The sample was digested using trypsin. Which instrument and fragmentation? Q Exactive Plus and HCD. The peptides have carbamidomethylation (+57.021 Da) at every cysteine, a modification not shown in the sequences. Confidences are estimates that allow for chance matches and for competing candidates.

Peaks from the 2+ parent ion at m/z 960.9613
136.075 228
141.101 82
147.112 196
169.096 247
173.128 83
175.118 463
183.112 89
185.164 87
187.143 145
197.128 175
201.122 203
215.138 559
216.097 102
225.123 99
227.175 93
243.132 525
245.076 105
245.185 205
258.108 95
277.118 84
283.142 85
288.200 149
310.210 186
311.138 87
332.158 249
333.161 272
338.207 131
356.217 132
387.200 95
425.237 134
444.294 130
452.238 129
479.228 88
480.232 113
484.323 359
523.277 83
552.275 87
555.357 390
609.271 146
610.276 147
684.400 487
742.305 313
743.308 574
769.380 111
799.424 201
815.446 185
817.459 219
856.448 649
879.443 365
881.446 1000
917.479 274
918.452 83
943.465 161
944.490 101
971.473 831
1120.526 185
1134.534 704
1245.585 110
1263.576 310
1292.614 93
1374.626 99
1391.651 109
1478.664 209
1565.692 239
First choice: unidentified
Precursor neutral mass: 1919.908 Da